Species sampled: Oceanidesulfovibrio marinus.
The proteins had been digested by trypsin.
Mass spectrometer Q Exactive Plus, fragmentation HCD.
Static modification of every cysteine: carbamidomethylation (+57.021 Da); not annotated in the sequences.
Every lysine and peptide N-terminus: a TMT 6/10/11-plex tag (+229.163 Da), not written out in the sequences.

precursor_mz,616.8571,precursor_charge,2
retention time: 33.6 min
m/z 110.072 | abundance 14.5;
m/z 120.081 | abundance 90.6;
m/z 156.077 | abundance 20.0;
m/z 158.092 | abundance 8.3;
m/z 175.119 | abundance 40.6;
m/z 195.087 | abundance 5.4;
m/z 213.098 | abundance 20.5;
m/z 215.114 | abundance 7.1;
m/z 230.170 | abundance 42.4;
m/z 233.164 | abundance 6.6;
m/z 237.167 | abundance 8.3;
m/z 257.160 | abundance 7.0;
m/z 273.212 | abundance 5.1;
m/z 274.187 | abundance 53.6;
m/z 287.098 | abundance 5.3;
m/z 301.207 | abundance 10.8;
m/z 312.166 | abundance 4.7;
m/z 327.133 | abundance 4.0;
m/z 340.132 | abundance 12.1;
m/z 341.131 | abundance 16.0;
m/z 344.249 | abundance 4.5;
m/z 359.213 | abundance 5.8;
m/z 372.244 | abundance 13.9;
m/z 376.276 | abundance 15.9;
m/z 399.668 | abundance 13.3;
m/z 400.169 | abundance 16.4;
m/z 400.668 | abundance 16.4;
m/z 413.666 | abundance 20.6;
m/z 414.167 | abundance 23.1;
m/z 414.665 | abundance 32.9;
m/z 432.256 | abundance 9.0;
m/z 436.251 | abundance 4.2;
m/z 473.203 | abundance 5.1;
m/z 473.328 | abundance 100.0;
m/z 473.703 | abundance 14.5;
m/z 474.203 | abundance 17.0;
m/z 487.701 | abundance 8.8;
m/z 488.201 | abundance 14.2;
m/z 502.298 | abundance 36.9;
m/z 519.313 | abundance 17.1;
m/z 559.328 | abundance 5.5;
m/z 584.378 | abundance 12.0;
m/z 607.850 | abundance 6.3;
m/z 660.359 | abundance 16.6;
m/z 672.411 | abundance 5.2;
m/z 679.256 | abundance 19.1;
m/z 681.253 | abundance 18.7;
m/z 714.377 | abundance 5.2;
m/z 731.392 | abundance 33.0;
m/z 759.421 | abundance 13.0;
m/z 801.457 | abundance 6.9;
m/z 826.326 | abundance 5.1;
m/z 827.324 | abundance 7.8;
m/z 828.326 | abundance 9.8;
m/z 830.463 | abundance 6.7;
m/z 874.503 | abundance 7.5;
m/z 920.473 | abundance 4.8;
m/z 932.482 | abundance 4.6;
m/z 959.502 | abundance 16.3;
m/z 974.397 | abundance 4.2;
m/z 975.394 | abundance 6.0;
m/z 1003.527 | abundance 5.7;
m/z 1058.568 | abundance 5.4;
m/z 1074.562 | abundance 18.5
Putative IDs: {"ETVLESLGR": 0.90}
PTMs: only the fixed ones
Molecular formula: C50[13C]4H94N13[15N]O18
Monoisotopic mass: 1231.6975 Da
Explained intensity: 14%
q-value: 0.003
Precursor neutral mass: 1231.700 Da
Assignments:
- 158.092: y1-17
- 175.119: y1
- 215.114: y2-17
- 230.170: tag ion
- 359.213: b1
- 432.256: y4
- 559.328: b3
- 607.850: p-18^2+
- 672.411: b4
- 801.457: b5
- 874.503: y8
Likely also present: AAFPDVEVR (2+, m/z 616.84): y2 274.187, b2 372.244, y4 502.298, b3 519.313, y6 714.377, b5 731.392, b6 830.463, y8 932.482, b7 959.502, b8 1058.568